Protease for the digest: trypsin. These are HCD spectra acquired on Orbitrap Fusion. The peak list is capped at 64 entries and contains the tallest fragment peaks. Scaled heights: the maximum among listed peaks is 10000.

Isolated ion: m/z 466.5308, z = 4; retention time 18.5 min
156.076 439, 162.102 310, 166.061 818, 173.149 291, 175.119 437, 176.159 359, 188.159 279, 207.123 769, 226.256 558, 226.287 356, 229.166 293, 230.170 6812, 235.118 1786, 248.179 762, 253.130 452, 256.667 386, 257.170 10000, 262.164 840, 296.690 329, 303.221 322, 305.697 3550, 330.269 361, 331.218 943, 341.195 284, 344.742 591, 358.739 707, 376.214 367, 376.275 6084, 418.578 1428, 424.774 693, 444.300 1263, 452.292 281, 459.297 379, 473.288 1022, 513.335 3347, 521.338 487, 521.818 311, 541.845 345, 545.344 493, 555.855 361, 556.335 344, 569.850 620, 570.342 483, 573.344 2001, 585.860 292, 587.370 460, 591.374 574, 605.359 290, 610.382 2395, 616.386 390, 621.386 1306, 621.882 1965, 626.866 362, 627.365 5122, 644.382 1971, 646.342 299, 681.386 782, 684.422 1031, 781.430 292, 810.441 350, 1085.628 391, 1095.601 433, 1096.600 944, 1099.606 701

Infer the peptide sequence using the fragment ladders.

The precursor ion (m/z 466.5308, charge 4+) has a neutral mass of 1862.094 Da.

y-ion series, C-terminus onward, starting at 19.018 (water plus a proton):
y1 376.275: +357.257 = K(+229.16)
y2 513.335: +137.060 = H
y3 610.382: +97.047 = P
Spacing between the final y ion and MH+: 1252.72 = residues left unassigned

Beginning at a proton (1.007), read the b ions from the N-terminus:
b1 331.218: +330.211 = T with the terminal +229.16
b2 444.300: +113.082 = L/I
b3 573.344: +129.044 = E
b4 644.382: +71.038 = A
b5 781.430: +137.048 = H

From b 781.430, y 610.382 and the neutral mass: 472.30 = tentatively D + K(+229.16), order unknown

That gives [TMT6plex]-TLEAH<472.30>PHK[TMT6plex]; these steps do not settle the rest. I and L are not distinguished.

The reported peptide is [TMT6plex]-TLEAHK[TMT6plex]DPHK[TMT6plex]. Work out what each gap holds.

472.30: K[TMT6plex]D, 472.285 by calculation
The peptide's calculated mass is 1862.098 Da.

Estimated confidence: 0.99
Labelled peaks: 376.28 -> y1, 513.34 -> y2, 257.17 -> y2 2+, 610.38 -> y3, 305.70 -> y3 2+, 541.85 -> y5 2+, 331.22 -> b1, 444.30 -> b2, 573.34 -> b3, 644.38 -> b4, 781.43 -> b5, 569.85 -> b6 2+, 627.37 -> b7 2+, 418.58 -> b7 3+, 303.22 -> a1, 545.34 -> a3, 616.39 -> a4, 207.12 -> internal PH-CO, 235.12 -> internal PH, 473.29 -> internal K[TMT6plex]D, 570.34 -> internal K[TMT6plex]DP, 681.39 -> internal AHK[TMT6plex]D, 230.17 -> whole tag